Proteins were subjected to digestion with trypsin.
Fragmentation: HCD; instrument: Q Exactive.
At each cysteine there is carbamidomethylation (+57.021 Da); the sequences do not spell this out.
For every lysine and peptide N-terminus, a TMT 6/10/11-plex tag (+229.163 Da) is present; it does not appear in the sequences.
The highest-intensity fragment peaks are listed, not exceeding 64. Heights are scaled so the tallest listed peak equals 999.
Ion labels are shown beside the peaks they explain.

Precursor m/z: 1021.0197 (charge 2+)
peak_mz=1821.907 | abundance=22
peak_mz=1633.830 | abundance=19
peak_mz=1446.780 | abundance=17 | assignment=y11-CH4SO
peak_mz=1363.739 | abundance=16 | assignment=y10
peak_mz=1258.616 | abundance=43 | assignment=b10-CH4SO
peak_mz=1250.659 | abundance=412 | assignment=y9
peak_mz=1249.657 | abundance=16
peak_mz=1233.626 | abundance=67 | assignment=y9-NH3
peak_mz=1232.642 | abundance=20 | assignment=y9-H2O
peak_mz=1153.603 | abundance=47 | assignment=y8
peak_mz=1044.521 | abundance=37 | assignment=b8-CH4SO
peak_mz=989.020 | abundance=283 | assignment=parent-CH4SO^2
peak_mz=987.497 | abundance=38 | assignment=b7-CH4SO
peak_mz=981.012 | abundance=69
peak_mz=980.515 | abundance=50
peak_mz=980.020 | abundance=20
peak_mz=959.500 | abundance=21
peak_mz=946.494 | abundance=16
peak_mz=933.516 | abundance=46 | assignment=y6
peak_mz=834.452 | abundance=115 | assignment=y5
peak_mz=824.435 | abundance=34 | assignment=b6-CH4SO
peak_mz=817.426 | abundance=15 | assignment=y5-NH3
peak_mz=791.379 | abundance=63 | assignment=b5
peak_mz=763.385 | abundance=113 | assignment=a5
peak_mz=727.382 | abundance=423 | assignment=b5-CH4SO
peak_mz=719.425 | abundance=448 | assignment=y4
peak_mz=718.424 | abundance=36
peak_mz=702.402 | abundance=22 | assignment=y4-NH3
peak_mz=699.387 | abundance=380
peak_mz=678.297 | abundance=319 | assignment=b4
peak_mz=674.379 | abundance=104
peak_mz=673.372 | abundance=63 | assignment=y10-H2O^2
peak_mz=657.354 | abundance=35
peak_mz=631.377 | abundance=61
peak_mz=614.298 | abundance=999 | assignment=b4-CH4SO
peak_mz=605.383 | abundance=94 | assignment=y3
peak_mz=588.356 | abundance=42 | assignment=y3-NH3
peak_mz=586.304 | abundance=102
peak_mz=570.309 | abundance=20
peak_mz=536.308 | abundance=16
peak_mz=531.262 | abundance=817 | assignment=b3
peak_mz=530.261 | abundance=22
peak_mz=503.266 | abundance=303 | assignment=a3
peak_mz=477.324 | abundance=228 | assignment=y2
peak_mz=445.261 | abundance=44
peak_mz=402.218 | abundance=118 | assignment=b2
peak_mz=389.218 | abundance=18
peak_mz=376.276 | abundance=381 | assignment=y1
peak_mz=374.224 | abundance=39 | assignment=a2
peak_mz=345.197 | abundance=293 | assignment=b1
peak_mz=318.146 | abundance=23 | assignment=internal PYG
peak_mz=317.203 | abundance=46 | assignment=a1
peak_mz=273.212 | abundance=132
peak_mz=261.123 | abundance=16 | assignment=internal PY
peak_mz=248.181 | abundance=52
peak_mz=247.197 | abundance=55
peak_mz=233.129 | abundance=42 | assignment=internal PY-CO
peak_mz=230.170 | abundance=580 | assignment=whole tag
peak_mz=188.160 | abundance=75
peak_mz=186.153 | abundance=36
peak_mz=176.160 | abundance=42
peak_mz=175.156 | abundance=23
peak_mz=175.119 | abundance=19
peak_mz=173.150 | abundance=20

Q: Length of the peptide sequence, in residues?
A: 14 residues in total.

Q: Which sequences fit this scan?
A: DGEM(ox)IPYGVDNQTK
Match confidence: secure
Other possibilities: none close